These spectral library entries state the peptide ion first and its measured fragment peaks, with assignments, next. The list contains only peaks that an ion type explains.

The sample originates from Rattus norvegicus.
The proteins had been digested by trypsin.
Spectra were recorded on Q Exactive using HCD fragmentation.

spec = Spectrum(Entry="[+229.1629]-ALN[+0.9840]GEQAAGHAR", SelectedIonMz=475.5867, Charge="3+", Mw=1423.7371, ions=[(101.071, 327, "Q immonium"), (102.055, 405, "E immonium"), (110.071, 249, "H immonium"), (112.087, 36, "R-17 immonium"), (115.087, 42, "AA-28 internal"), (143.081, 19, "AA internal"), (145.061, 45, "N[+0.9840]G-28 internal"), (157.108, 19, "y1-18"), (158.092, 56, "y1-17"), (159.076, 30, "GE-28 internal"), (167.093, 68, "GH-28 internal"), (173.055, 44, "N[+0.9840]G internal"), (175.119, 375, "y1"), (187.071, 105, "GE internal"), (192.111, 195, "y3^2"), (195.087, 154, "GH internal"), (209.103, 40, "HA internal"), (220.622, 191, "y4^2"), (229.118, 19, "LN[+0.9840] internal"), (229.129, 35, "y2-17"), (230.170, 161, "cleaved tag"), (240.098, 74, "EQ-18 internal"), (246.156, 211, "y2"), (256.140, 159, "y5^2"), (258.108, 23, "EQ internal"), (266.125, 148, "AGH internal"), (273.212, 116, "a1"), (284.087, 42, "N[+0.9840]GE-18 internal"), (291.658, 50, "y6^2"), (301.207, 520, "b1"), (302.098, 81, "N[+0.9840]GE internal"), (337.162, 122, "AAGH internal"), (347.174, 122, "y7-17^2"), (366.188, 72, "y3-17"), (383.214, 127, "y3"), (386.296, 105, "a2"), (414.291, 680, "b2"), (423.210, 77, "y4-17"), (440.236, 625, "y4"), (494.246, 83, "y5-17"), (511.273, 798, "y5"), (529.318, 702, "b3"), (558.344, 133, "a4"), (565.284, 69, "y6-17"), (582.310, 666, "y6"), (586.339, 1000, "b4"), (687.386, 306, "a5"), (693.342, 256, "y7-17"), (697.371, 35, "b5-18"), (710.368, 140, "y7"), (715.381, 649, "b5"), (815.445, 51, "a6"), (843.440, 143, "b6"), (914.474, 26, "b7")])
Match probability: 99%

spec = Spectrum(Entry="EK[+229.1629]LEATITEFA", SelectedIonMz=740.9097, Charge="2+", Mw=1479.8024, ions=[(102.055, 150, "a1"), (120.081, 1000, "F immonium"), (145.097, 23, "AT-28 internal"), (155.081, 52, "AT-18 internal"), (173.092, 96, "AT internal"), (183.076, 53, "EA-18 internal"), (187.144, 195, "TI-28 internal"), (197.128, 138, "TI-18 internal"), (201.087, 52, "EA internal"), (203.103, 145, "TE-28 internal"), (213.087, 93, "TE-18 internal"), (215.139, 166, "TI internal"), (230.170, 207, "cleaved tag"), (231.097, 298, "TE internal"), (237.123, 424, "y2"), (243.134, 106, "LE internal"), (249.123, 94, "EF-28 internal"), (259.108, 67, "EF-18 internal"), (277.118, 34, "EF internal"), (298.176, 111, "TIT-18 internal"), (314.171, 26, "LEA internal"), (316.186, 27, "TIT internal"), (378.166, 37, "TEF internal"), (400.740, 31, "b5^2"), (442.258, 134, "b6-18^2"), (451.263, 67, "b6^2"), (469.296, 41, "b2-18"), (471.349, 34, "K[+229.1629]L internal"), (487.307, 276, "b2"), (498.799, 32, "b7-18^2"), (549.322, 29, "b8-18^2"), (572.395, 40, "a3"), (582.382, 81, "b3-18"), (600.391, 258, "b3"), (671.431, 30, "K[+229.1629]LEA internal"), (701.440, 70, "a4"), (711.423, 66, "b4-18"), (729.434, 342, "b4"), (772.476, 95, "a5"), (782.461, 63, "b5-18"), (800.471, 277, "b5"), (873.523, 93, "a6"), (883.508, 324, "b6-18"), (901.518, 388, "b6"), (986.608, 51, "a7"), (996.591, 50, "b7-18"), (1014.602, 102, "b7"), (1097.642, 60, "b8-18"), (1115.650, 58, "b8"), (1226.678, 35, "b9-18"), (1244.691, 65, "b9")])
Match probability: 99%

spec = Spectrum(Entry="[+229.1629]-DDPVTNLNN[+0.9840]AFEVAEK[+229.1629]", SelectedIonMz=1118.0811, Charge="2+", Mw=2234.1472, ions=[(120.081, 18, "F immonium"), (230.170, 413, "cleaved tag"), (277.118, 18, "FE internal"), (345.197, 159, "b1"), (376.275, 323, "y1"), (442.211, 29, "b2-18"), (460.224, 1000, "b2"), (505.318, 105, "y2"), (557.275, 66, "b3"), (576.356, 230, "y3"), (628.349, 36, "a4"), (656.342, 122, "b4"), (675.426, 132, "y4"), (739.383, 26, "b5-18"), (757.389, 18, "b5"), (804.466, 37, "y5"), (871.435, 116, "b6"), (951.530, 73, "y6"), (984.511, 20, "b7"), (1022.566, 114, "y7"), (1098.558, 33, "b8"), (1109.071, 32, "precursor-18^2"), (1109.557, 24, "precursor-17^2"), (1213.591, 114, "b9"), (1251.629, 79, "y9"), (1284.615, 26, "b10"), (1431.698, 22, "b11"), (1478.753, 34, "y11"), (1560.725, 26, "b12"), (1579.799, 38, "y12"), (1659.799, 24, "b13"), (1775.936, 145, "y14")])
Match probability: 98%